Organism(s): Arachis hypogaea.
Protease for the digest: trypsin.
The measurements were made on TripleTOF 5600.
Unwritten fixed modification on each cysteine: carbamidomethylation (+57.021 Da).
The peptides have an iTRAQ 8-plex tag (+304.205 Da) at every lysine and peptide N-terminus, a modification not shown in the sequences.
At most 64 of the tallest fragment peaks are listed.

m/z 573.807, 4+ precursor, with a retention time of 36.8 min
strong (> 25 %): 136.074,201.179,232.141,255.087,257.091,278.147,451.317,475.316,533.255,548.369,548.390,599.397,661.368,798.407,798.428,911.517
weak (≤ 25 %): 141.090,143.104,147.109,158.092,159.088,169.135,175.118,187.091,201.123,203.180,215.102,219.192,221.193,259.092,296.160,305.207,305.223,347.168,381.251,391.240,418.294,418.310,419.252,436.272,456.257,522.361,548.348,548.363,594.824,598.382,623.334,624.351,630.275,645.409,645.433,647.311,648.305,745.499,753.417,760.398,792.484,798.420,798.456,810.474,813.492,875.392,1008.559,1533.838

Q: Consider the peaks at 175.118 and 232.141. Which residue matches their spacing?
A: Gap 57.023: glycine (G), residue mass 57.021.

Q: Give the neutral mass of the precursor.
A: 2291.199 Da, the result of (m/z minus 1.00728) times 4.

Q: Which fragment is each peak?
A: 232.141 [y2] | 911.517 [b5] | 661.368 [b3] | 798.420 [b4] | 1533.838 [b11] | 594.824 [b8-H2O++] | 419.252 [b1] | 456.257 [b5++] | 1008.559 [b6] | 158.092 [y1-NH3] | 175.118 [y1]

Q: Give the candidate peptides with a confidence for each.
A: NQNHLPPTLVDLNWNGR
Posterior probability: 99%

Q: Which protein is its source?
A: Tyrosinase copper-binding domain-containing protein (Ahy_A03g010959, A0A445DP80), residues 247 to 263 (other genes whose proteins hold it: 1).

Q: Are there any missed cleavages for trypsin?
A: None were missed.

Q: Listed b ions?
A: b1, b3, b4, b5, b6 and b11.

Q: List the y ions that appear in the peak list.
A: y1 and y2.